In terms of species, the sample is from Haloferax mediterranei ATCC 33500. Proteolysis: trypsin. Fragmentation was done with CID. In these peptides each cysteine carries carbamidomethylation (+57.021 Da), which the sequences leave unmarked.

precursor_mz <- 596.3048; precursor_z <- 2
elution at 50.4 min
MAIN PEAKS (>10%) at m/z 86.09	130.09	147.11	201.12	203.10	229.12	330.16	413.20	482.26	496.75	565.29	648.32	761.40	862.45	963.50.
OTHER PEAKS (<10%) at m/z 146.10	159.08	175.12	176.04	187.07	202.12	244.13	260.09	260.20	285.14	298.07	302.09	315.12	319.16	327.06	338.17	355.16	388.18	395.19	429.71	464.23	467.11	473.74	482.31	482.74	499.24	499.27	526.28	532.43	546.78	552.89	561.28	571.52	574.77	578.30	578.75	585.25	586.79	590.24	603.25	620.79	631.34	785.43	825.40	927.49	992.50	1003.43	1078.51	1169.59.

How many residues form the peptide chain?
Peptide length = 11 residues.

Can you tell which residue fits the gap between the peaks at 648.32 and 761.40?
For a gap of 113.08, the match is leucine or isoleucine (L/I), with residue mass 113.08.

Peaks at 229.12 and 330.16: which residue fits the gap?
Here the gap is 101.04, a match for threonine (T) with its residue mass of 101.05.

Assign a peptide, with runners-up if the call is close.
DITTLSGDELK
Confidence: highly likely

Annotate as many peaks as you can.
201.12: a2, 229.12: b2, 648.32: y6, 413.20: b4-H2O, 761.40: y7, 482.26: y9²⁺, 862.45: y8, 330.16: b3, 86.09: immonium L/I, 963.50: y9, 203.10: int(TT), 130.09: y1-NH3, 561.28: y5, 473.74: y9-NH3²⁺, 260.09: int(SGD), 526.28: b5-H2O, 260.20: y2, 631.34: b6

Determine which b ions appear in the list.
b2, b3 and b6.

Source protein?
ABC transporter ATP-binding protein (dppF1, I3R0P2), residues 95 to 105 (other genes whose proteins hold it: 1).

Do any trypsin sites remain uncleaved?
It has none.